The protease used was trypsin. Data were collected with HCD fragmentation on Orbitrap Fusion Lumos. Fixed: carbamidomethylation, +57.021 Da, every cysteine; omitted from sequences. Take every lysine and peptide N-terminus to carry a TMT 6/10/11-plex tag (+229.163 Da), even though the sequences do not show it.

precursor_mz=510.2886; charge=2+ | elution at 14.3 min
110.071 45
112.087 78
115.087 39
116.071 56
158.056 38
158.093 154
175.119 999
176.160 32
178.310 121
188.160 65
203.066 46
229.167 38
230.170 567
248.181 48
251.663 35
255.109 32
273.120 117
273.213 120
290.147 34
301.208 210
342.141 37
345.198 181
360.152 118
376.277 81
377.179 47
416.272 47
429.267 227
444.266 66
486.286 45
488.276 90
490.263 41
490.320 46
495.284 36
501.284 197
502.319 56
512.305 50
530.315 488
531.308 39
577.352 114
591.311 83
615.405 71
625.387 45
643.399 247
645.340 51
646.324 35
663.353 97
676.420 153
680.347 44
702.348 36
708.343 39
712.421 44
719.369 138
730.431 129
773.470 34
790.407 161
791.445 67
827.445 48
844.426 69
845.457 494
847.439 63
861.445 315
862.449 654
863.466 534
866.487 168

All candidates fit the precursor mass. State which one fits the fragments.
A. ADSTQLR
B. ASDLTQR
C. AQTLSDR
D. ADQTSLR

C; AQTLSDR. b and y ions matched to peaks: 4 for A, 4 for B, 12 for C and 5 for D.

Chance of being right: 0.99
What each peak is:
immonium R-NH3	112.087
y1-NH3	158.093
y1	175.119
int SD	203.066
tag ion	230.170
y2-NH3	273.120
a1	273.213
y2	290.147
b1	301.208
y3-NH3	360.152
y3	377.179
b2	429.267
y4	490.263
precursor-H2O^2	501.284
a3	502.319
b3-H2O	512.305
b3	530.315
y5	591.311
a4	615.405
b4-H2O	625.387
b4	643.399
y6-NH3	702.348
b5-H2O	712.421
y6	719.369
b5	730.431
b6-H2O	827.445
b6	845.457